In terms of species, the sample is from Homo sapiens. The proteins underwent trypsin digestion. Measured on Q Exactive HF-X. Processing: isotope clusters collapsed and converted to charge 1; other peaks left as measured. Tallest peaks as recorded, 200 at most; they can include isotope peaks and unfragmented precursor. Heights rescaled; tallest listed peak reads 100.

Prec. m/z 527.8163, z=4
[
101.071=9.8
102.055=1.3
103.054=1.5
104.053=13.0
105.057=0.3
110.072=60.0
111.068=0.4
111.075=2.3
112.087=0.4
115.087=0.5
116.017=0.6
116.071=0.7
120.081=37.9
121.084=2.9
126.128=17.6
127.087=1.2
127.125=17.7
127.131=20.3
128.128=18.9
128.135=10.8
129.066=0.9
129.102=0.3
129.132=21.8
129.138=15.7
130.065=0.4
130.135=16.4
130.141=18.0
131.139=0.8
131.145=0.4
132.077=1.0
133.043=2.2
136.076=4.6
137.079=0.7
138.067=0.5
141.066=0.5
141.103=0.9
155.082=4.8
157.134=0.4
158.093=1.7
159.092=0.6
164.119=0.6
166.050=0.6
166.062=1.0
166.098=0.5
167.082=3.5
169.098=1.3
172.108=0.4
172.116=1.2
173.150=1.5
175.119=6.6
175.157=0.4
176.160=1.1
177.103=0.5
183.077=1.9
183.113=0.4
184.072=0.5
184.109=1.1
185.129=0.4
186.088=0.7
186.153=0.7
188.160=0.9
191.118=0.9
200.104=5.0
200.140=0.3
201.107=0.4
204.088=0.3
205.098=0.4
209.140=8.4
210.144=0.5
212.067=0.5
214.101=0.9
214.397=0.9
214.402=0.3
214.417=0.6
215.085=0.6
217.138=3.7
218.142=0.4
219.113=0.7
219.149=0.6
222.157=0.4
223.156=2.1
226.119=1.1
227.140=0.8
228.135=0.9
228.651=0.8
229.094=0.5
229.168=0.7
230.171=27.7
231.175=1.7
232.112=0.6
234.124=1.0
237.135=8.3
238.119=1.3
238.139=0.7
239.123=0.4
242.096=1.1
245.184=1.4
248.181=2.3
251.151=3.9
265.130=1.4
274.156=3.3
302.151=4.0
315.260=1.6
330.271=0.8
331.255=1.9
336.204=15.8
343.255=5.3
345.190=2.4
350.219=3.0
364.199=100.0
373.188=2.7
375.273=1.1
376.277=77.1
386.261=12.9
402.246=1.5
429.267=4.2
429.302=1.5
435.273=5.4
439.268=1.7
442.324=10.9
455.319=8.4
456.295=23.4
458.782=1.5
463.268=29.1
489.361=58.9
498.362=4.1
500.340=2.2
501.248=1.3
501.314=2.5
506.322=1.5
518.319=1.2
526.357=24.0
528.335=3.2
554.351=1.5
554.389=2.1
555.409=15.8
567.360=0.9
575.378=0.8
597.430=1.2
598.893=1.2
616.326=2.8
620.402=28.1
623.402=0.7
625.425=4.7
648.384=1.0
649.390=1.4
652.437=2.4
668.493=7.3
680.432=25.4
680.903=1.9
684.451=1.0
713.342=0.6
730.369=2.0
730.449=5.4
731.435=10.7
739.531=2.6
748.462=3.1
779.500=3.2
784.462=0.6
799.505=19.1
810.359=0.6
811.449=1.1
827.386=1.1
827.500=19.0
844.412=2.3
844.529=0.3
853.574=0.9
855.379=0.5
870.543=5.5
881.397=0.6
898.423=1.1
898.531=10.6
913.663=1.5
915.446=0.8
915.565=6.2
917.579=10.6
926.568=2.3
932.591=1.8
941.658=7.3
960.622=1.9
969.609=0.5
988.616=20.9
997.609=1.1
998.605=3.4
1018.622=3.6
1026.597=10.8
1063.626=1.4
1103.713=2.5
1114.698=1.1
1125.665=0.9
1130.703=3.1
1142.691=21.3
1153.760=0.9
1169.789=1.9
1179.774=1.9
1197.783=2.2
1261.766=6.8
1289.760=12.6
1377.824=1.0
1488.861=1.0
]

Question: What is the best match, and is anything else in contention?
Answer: (ac)-ALHVPK(tmt)APGFAQMLK(tmt)
Confidence in the match: high

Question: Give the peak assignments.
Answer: 364.199 b3; 376.277 y1; 110.072 imm H; 489.361 y2; 120.081 imm F; 463.268 b4; 620.402 y3; 230.171 tag ion; 680.432 internal PK(tmt)APG; 526.357 internal PK(tmt)A; 129.132 tag reporter; 1142.691 b9; 988.616 b7; 127.131 tag reporter; 827.500 internal PK(tmt)APGF; 128.128 tag reporter; 130.141 tag reporter; 127.125 tag reporter; 126.128 tag reporter; 130.135 tag reporter; 336.204 a3; 129.138 tag reporter; 104.053 imm M; 1289.760 b10; 128.135 tag reporter; 731.435 y4-17; 917.579 b6; 101.071 imm Q; 455.319 internal PK(tmt); 209.140 internal HV-28; 237.135 internal HV; 1261.766 a10; 435.273 a4; 730.449 y4-18; 200.104 internal AQ; 155.082 internal PG; 625.425 internal VPK(tmt)A; 302.151 internal PGF; 251.151 internal LH; 748.462 y4; 350.219 internal LHV; 121.084 imm F isotope; 373.188 internal QML; 111.075 imm H isotope; 223.156 internal LH-28; 554.389 internal VPK(tmt); 680.903 b11(2+); 960.622 a7; 231.175 tag ion isotope; 429.302 internal K(tmt)A; 245.184 y2(2+); 501.248 internal PGFAQ; 169.098 internal AP; 127.087 internal PG-28; 1114.698 a9; 226.119 internal APG; 1488.861 b12; 1125.665 b9-17; 141.103 internal AP-28; 191.118 internal FA-28; 227.140 b2; 131.139 tag reporter; 238.139 internal HV isotope; 219.113 internal FA; 210.144 internal HV-28 isotope; 177.103 internal GF-28; 205.098 internal GF; 201.107 internal AQ isotope; 172.108 internal AQ-28; 131.145 tag reporter; 105.057 imm M isotope

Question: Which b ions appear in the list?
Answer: b2, b3, b4, b6, b7, b9, b10, b11 and b12.

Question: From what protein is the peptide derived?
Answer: T-complex protein 1 subunit theta (CCT8, P50990), residues 2 to 16.